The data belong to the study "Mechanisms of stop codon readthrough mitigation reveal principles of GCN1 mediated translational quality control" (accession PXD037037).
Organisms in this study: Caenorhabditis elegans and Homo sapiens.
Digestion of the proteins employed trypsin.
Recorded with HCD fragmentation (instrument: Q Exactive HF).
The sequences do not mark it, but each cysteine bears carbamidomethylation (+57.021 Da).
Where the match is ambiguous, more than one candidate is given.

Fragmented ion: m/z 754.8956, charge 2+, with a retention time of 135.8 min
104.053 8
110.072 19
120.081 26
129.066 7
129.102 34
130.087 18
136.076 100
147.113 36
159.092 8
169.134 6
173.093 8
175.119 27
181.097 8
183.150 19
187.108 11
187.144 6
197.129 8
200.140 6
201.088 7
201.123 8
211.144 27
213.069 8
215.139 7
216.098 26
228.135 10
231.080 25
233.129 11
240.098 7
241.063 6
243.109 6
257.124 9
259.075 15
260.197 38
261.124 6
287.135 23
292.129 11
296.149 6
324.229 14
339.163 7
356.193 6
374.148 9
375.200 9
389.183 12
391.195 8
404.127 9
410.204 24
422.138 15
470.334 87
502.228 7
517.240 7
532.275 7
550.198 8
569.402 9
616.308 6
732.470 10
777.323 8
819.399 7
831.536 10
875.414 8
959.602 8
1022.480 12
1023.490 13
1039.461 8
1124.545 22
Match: unknown